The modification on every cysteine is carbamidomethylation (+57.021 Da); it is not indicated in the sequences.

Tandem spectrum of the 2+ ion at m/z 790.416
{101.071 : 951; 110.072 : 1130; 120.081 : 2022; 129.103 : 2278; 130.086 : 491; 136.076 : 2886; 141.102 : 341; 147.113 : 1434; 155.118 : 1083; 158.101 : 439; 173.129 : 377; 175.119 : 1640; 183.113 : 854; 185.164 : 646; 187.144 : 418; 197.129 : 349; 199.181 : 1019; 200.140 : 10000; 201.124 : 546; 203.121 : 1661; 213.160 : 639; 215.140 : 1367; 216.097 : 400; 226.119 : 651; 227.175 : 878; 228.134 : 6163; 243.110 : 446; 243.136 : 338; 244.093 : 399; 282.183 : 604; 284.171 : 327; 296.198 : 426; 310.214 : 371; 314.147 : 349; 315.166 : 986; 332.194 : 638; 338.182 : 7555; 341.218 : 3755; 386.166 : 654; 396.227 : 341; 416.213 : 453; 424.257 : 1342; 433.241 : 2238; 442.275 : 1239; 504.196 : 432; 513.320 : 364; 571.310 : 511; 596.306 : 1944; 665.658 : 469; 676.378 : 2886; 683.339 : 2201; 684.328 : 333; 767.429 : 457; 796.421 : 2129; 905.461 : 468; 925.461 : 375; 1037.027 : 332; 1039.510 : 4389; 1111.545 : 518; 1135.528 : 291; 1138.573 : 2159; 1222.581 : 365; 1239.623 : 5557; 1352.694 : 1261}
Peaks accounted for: 200.14 a2, 228.13 b2, 1239.62 y11, 1039.51 y9, 341.22 b3, 136.08 immonium Y, 129.10 y1-H2O, 433.24 y4, 683.34 y6, 1138.57 y10, 796.42 y7, 596.31 y5, 147.11 y1, 215.14 int(LT), 424.26 b4-H2O, 1352.69 y12, 199.18 int(LL-CO), 315.17 y3-NH3, 227.18 int(LL), 332.19 y3, 201.12 y2-NH3, 130.09 y1-NH3, 416.21 y4-NH3, 187.14 int(LT-CO), 216.10 int(TN), 244.09 int(NE), 925.46 y8, 1222.58 y11-NH3, 197.13 int(LT-H2O), 243.14 int(EL)
Potential peptides:
  NLLTVNELSYTNAK | 0.99
Modifications: none | Elemental formula: C69H114N18O24 | Calculated mass: 1578.8253 Da | Matched intensity: 65% | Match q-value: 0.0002 | Precursor neutral mass: 1578.817 Da | Residues the ladder does not order: N1-L2, N12-A13

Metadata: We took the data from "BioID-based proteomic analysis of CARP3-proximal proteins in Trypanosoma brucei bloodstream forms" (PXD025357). The specimen is from Trypanosoma brucei. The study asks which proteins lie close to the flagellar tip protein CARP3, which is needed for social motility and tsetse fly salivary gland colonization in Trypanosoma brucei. Conditions of this sample: material: cells; time: bloodstream form. The proteins had been digested by trypsin. For these measurements the instrument was Q Exactive. Fragments with a clear isotope pattern were recalculated as singly charged ions.